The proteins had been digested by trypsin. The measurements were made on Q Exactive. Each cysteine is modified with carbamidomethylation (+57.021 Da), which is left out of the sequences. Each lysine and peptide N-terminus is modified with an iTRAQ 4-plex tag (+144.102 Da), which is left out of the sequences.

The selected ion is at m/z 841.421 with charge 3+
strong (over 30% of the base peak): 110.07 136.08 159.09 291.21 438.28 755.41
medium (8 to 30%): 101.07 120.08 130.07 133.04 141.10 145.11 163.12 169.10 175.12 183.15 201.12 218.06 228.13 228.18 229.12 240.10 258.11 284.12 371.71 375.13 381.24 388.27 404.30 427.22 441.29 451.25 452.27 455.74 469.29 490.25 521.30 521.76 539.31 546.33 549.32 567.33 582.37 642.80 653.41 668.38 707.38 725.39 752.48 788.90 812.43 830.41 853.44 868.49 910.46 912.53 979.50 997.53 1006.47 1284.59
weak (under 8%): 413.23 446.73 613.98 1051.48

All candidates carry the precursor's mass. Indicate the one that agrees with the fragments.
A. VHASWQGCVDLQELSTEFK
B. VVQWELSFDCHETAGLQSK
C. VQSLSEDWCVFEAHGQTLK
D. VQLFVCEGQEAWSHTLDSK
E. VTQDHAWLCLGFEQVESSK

Answer: A
Number of matched b and y ions: 17 for A, 1 for B, 2 for C, 1 for D and 1 for E.

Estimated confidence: 0.99
What each peak is: [(101.07, "immonium Q"), (110.07, "immonium H"), (120.08, "immonium F"), (133.04, "immonium C(cam)"), (145.11, "intact tag"), (159.09, "immonium W"), (201.12, "int(LS)"), (218.06, "int(GC)"), (229.12, "int(DL)"), (240.10, "int(QE-H2O)"), (258.11, "int(QE)"), (291.21, "y1"), (375.13, "int(CVD)"), (381.24, "b2"), (427.22, "b6(2+)"), (438.28, "y2"), (446.73, "b7-H2O(2+)"), (452.27, "b3"), (455.74, "b7(2+)"), (521.30, "b4-H2O"), (539.31, "b4"), (549.32, "y3-H2O"), (567.33, "y3"), (642.80, "b10(2+)"), (668.38, "y4"), (707.38, "b5-H2O"), (725.39, "b5"), (755.41, "y5"), (853.44, "b6"), (868.49, "y6"), (910.46, "b7"), (997.53, "y7"), (1284.59, "b10")]